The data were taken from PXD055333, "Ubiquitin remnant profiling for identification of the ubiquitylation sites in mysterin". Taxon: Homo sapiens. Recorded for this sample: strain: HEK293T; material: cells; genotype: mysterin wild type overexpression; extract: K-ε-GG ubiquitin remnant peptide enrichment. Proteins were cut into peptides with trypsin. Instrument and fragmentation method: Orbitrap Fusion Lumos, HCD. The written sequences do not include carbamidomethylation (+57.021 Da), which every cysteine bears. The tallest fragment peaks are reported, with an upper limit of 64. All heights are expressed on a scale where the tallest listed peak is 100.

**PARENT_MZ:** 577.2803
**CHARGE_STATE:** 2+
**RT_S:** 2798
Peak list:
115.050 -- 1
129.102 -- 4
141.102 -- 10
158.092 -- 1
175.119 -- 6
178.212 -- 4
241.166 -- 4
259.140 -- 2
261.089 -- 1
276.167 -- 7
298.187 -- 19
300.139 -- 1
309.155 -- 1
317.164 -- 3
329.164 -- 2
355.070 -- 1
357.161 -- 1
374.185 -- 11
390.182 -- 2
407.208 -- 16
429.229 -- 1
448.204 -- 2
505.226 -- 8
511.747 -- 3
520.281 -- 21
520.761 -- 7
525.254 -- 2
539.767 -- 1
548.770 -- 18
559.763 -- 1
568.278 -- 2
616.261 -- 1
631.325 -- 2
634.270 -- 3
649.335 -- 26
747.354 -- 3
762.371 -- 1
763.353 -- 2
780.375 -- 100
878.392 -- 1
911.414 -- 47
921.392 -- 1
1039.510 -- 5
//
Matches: {"K[GG]MMEIMTR": "confident"}
Modifications: a diglycine remnant of ubiquitin on K1
Formula: C46H84N14O14S3
Calculated monoisotopic mass: 1152.5454 Da
Precursor error: +0.6 ppm
Matched intensity: 68%
Bonds covered: 7 of 7
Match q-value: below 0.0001
From protein: Small ribosomal subunit protein eS1 (RPS3A, P61247)
Position in protein: 167-174
Protein's organism: Homo sapiens
Observed mass: 1152.546 Da
Ions assigned:
m/z 158.09: y1-NH3
m/z 175.12: y1
m/z 259.14: y2-NH3
m/z 261.09: internal ME
m/z 276.17: y2
m/z 357.16: b2-NH3
m/z 374.19: b2
m/z 390.18: y3-NH3
m/z 407.21: y3
m/z 505.23: b3
m/z 568.28: precursor-H2O++
m/z 616.26: b4-H2O
m/z 631.33: y5-H2O
m/z 634.27: b4
m/z 649.34: y5
m/z 747.35: b5
m/z 762.37: y6-H2O
m/z 763.35: y6-NH3
m/z 780.38: y6
m/z 878.39: b6
m/z 911.41: y7